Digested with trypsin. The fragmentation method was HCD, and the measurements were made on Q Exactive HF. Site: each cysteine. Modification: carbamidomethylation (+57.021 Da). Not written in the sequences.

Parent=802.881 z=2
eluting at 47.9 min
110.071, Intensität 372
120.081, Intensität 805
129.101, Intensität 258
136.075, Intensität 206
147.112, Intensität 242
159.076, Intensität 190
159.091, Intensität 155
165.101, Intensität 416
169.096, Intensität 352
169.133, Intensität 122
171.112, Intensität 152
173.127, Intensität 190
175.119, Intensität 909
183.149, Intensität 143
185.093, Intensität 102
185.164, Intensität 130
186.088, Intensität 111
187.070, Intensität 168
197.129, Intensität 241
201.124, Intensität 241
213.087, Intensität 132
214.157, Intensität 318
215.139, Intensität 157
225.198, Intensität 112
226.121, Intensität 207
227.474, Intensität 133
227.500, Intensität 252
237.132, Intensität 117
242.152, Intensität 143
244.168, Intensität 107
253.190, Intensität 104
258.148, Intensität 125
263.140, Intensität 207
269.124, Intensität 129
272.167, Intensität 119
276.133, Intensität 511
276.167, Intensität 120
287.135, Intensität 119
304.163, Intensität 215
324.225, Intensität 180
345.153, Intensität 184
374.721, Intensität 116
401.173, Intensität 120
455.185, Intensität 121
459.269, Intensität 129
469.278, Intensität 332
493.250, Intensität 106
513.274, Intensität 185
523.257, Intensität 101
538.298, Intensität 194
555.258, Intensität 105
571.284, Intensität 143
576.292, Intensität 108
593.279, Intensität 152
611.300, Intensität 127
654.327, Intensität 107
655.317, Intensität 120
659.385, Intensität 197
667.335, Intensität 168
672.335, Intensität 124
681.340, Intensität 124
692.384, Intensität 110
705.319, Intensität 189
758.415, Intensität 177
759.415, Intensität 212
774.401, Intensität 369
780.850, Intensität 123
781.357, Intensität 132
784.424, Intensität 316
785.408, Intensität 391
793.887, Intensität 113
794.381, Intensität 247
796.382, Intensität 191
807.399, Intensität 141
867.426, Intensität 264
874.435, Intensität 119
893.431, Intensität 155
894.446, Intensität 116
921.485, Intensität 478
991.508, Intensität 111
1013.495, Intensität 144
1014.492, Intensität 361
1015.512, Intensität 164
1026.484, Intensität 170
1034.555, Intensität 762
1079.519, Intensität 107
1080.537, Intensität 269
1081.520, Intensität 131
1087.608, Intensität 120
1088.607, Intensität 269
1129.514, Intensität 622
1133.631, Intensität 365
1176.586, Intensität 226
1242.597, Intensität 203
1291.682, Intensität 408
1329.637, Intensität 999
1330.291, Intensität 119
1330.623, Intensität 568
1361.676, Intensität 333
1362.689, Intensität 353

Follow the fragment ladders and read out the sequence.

The precursor sits at m/z 802.881 with charge 2+, so the neutral mass is 1603.747 Da.

The y series is read from the C-terminus and starts from water plus a proton (19.018):
y1 175.119: +156.101 = R
y2 276.167: +101.048 = T
y4 538.298: +262.131 = a gap that may be V + Y (this step gives no order)
y5 667.335: +129.037 = E
y6 796.382: +129.047 = E
y7 867.426: +71.044 = A
y8 1014.492: +147.066 = F
y9 1129.514: +115.022 = D
y10 1242.597: +113.083 = L/I
y11 1329.637: +87.040 = S
Last y ion to MH+: 275.12 = a gap that may be F + Q, or K + M(+15.99) (this step gives no order)

Putting the steps together: {275.12}SLDFAEE{262.131}TR. This is not a full sequence. L = Leu or Ile.

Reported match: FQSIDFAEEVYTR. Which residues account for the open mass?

- FQ: calculated 275.127, observed 275.12
- VY: calculated 262.132, observed 262.131
Total: 1603.752 Da calculated, 1603.747 Da from the precursor.

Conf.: 0.99
Peak labels: 120.081 [imm(F)]; 136.075 [imm(Y)]; 175.119 [y1]; 276.133 [b2]; 276.167 [y2]; 345.153 [b3-H2O]; 538.298 [y4]; 667.335 [y5]; 793.887 [precursor-H2O++]; 796.382 [y6]; 867.426 [y7]; 1014.492 [y8]; 1129.514 [y9]; 1242.597 [y10]; 1329.637 [y11]